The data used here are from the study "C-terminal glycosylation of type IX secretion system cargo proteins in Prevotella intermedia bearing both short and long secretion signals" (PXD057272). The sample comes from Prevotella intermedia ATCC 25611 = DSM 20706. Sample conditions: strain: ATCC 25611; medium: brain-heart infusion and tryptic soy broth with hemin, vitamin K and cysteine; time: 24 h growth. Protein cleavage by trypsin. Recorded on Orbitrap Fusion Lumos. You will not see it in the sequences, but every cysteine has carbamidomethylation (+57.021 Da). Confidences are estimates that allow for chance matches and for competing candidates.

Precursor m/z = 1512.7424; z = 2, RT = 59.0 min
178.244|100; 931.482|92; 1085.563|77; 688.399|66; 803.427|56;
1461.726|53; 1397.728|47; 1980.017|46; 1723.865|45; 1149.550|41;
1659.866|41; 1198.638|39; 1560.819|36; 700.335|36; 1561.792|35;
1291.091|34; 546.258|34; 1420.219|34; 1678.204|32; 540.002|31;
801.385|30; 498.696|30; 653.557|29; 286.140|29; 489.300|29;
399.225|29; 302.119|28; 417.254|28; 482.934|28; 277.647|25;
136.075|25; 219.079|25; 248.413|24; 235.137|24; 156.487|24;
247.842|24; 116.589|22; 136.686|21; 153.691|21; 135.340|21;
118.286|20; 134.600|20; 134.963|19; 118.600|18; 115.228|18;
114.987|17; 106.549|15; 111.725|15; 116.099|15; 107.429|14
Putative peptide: DLGLM[+15.9949]ATTYGYVYVAQIAM[+15.9949]GADQAQTLK (90%)
PTMs: oxidation on M5 and oxidation on M19
Elemental formula: C133H210N32O44S2
Calculated monoisotopic mass: 3023.4620 Da
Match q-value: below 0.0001
Measured neutral mass: 3023.470 Da
Order not shown by the fragments: D1-G3, A6-V12, A15-I17, A18-M19, G20-A21, Q23-A24, Q25-K28
Annotated peaks: [(136.075, "immonium Y"), (286.140, "b3+"), (399.225, "b4+"), (489.300, "y4+"), (546.258, "b5+"), (688.399, "y6+"), (700.335, "b7-H2O+"), (801.385, "b8-H2O+"), (803.427, "y7+"), (931.482, "y9+"), (1085.563, "y11-CH4SO+"), (1149.550, "y11+"), (1198.638, "y12-CH4SO+"), (1397.728, "y14-CH4SO+"), (1461.726, "y14+"), (1560.819, "y15+"), (1659.866, "y16-CH4SO+"), (1723.865, "y16+")]